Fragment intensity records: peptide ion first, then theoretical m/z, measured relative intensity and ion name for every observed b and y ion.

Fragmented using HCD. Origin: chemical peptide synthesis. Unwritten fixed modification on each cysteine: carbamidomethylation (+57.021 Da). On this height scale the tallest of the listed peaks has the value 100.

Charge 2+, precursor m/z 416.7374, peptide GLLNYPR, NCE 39
171.1128 27 b2
175.1190 43 y1
272.1717 60 y2
284.1969 1 b3
435.2350 39 y3
549.2780 100 y4
662.3621 77 y5

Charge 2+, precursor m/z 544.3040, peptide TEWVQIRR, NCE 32
175.1190 48 y1
231.0975 27 b2
286.6850 3 y4^2
331.2201 4 y2
336.2192 5 y5^2
417.1768 22 b3
429.2589 100 y6^2
444.3041 4 y3
493.7802 11 y7^2
516.2453 6 b4
572.3627 13 y4
644.3038 2 b5
671.4311 11 y5
757.3879 1 b6
857.5104 9 y6
913.4890 20 b7

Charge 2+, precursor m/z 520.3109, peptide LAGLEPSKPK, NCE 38
147.1128 49 y1
185.1284 42 b2
242.1499 60 b3
244.1656 92 y2
372.2605 13 y3
428.2504 5 y8^2
459.2926 5 y4
463.7689 4 y9^2
556.3453 100 y5
685.3879 27 y6
798.4720 5 y7
855.4935 42 y8
926.5306 20 y9

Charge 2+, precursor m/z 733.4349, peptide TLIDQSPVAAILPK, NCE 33
147.1128 21 y1
215.1390 100 b2
244.1656 54 y2
328.2231 7 b3
357.2496 19 y3
404.7682 6 y8^2
443.2500 6 b4
470.3337 4 y4
512.3135 5 y10^2
541.3708 7 y5
569.8270 5 y11^2
612.4079 7 y6
626.3690 4 y12^2
658.3406 10 b6
755.3934 7 b7
808.5291 48 y8
895.5612 29 y9
996.5360 6 b10
1023.6197 10 y10
1138.6466 66 y11
1251.7307 14 y12

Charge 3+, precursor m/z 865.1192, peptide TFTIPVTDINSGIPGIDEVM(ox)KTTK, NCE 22
147.1128 1 y1
249.1234 10 b2
350.1711 21 b3
463.2551 12 b4
617.8210 3 y11^2
659.3763 1 b6
702.8738 1 y13^2
746.3898 1 y14^2
803.4113 1 y15^2
852.4495 1 y7
859.9533 1 y16^2
917.4667 2 y17^2
967.4765 1 y8
967.9906 4 y18^2
1017.5248 2 y19^2
1066.0511 100 y20^2
1122.5933 4 y21^2
1123.0747 4 b21^2
1137.5820 1 y10
1173.1171 9 y22^2
1173.5985 12 b22^2
1234.6348 4 y11
1246.6313 1 b12
1246.6512 1 y23^2

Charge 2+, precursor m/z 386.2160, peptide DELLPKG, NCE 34
204.1343 21 y2
207.6392 1 y4^2
245.0768 37 b2
264.1812 1 y5^2
301.1870 100 y3
328.7025 1 y6^2
358.1609 4 b3
414.2711 17 y4
527.3552 6 y5
656.3978 1 y6

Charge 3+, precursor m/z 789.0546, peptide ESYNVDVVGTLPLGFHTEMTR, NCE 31
175.1190 3 y1
217.0819 4 b2
276.1666 2 y2
380.1452 2 b3
387.6818 2 y6^2
407.2071 4 y3
461.2160 2 y7^2
489.7267 6 y8^2
494.1881 6 b4
536.2497 3 y4
546.2687 4 y9^2
593.2566 6 b5
594.7952 69 y10^2
637.2974 10 y5
651.3372 14 y11^2
701.8610 1 y12^2
708.2835 2 b6
730.3718 17 y13^2
774.3563 15 y6
779.9059 14 y14^2
807.3519 2 b7
829.4402 4 y15^2
886.9536 7 y16^2
921.4247 6 y7
936.4879 1 y17^2
978.4462 23 y8
1091.5303 9 y9
1188.5830 100 y10
1301.6671 10 y11
1402.7147 3 y12
1459.7362 12 y13
1558.8046 4 y14

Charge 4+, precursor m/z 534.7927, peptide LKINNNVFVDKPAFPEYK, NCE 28
147.1128 4 y1
242.1863 4 b2
268.6394 3 y4^2
310.1761 15 y2
342.1736 1 y5^2
349.2032 15 b6^2
355.2704 1 b3
398.7374 3 b7^2
426.2185 3 y7^2
439.2187 1 y3
447.5677 3 y11^3
469.3133 1 b4
490.2660 9 y8^2
534.2997 7 b14^3
536.2715 20 y4
547.7795 11 y9^2
583.3562 4 b5
597.3137 29 y10^2
643.3668 1 b11^2
664.0193 1 b17^3
670.8479 100 y11^2
675.0264 2 y17^3
683.3399 3 y5
697.3992 25 b6
720.3821 6 y12^2
727.4117 2 b13^2
754.3770 2 y6
777.4036 1 y13^2
796.4676 6 b7
834.4250 1 y14^2
851.4298 37 y7
891.4465 1 y15^2
943.5359 1 b8
979.5247 3 y8
1042.6044 1 b9
1094.5516 6 y9
1193.6201 1 y10

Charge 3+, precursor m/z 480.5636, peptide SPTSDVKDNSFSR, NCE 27
175.1190 2 y1
185.0921 22 b2
248.6293 1 y4^2
262.1510 3 y2
286.1397 4 b3
363.1643 1 y6^2
373.1718 1 b4
409.2194 7 y3
415.6982 1 b8^2
427.2118 13 y7^2
472.7196 1 b9^2
476.7460 43 y8^2
488.1987 7 b5
496.2514 8 y4
534.2595 17 y9^2
577.7755 57 y10^2
587.2672 1 b6
610.2944 11 y5
628.2993 100 y11^2
633.2858 10 b12^2
676.8257 10 y12^2
725.3213 21 y6
830.3890 1 b8
853.4163 8 y7
952.4847 2 y8
1067.5116 1 y9
1154.5437 1 y10

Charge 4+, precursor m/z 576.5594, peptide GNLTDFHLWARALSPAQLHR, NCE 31
172.0717 56 b2
175.1190 25 y1
285.1557 6 b3
312.1779 19 y2
361.2088 15 y6^2
425.2619 30 y3
552.6462 34 y14^3
553.3205 46 y4
601.6690 37 y15^3
610.3546 15 y11^2
624.3576 12 y5
640.0114 40 y16^3
673.6939 100 y17^3
703.3942 55 y12^2
711.3886 62 y18^3
721.4104 17 y6
748.3939 11 b13^2
759.9362 43 y13^2
791.9099 24 b14^2
808.4424 12 y7
828.4657 17 y14^2
875.9548 12 b16^2